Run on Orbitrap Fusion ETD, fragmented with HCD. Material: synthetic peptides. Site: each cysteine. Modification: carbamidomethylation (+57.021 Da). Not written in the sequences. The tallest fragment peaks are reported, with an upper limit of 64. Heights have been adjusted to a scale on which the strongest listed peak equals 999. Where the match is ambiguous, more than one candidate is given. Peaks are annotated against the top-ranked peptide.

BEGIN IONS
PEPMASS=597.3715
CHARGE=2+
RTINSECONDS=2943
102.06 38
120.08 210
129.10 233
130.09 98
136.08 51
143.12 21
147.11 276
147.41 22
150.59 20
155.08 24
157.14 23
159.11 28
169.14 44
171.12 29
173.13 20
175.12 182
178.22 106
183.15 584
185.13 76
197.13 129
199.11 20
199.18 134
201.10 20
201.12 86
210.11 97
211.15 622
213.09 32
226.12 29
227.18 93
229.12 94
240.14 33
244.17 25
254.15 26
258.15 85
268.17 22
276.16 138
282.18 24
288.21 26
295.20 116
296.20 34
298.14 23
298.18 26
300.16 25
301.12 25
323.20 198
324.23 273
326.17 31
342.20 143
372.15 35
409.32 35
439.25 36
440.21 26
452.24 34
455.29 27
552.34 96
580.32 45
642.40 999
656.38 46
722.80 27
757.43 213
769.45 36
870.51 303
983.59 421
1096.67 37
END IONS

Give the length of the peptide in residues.
It contains 11 residues.

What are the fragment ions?
143.12 (int. AV-CO), 157.14 (int. LA-CO), 171.12 (int. AV), 173.13 (int. SL-CO), 175.12 (y1), 183.15 (a2), 185.13 (int. LA), 199.18 (int. LL-CO), 201.12 (int. SL), 211.15 (b2), 213.09 (int. DP), 227.18 (int. LL), 229.12 (int. LD), 298.18 (int. PSL), 324.23 (b3), 326.17 (int. LDP), 342.20 (int. LLD), 439.25 (int. LLDP), 455.29 (int. LLLD), 552.34 (b5), 642.40 (y6), 757.43 (y7), 870.51 (y8), 983.59 (y9), 1096.67 (y10)

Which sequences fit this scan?
1) PLLLDPSLAVR (0.99)

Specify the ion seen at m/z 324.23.
It is b3 at m/z 324.23: the first 3 residues (PLL), charge 1+.

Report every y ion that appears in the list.
y1, y6, y7, y8, y9 and y10.

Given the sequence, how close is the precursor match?
Error in ppm: +8.8 (calculated m/z 597.3663).